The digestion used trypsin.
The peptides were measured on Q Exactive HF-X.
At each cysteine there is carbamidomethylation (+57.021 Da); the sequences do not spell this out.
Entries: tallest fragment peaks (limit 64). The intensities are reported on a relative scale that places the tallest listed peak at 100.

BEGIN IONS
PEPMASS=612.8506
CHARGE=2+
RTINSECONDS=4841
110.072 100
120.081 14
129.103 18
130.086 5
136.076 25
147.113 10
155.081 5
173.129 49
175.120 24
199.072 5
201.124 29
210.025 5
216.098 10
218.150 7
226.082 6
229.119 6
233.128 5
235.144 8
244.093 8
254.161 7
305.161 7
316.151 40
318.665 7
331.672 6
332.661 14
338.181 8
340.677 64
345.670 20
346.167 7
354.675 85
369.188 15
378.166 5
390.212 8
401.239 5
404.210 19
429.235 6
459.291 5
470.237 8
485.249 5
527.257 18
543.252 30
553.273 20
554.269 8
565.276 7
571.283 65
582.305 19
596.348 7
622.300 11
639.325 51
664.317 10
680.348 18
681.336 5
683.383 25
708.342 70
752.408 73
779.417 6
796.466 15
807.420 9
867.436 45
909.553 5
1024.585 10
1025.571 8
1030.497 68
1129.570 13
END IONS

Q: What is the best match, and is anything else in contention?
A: SLDIISHLQAK
Confidence: 99%
Not ruled out: none found

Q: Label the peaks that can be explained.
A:
110.07 → H immonium
173.13 → a2
316.15 → b3
201.12 → b2
683.38 → y6
129.10 → y1-18
796.47 → y7
1024.59 → y9
147.11 → y1
338.18 → internal-ISH
218.15 → y2
596.35 → y5
429.24 → b4
459.29 → y4
130.09 → y1-17
909.55 → y8
401.24 → a4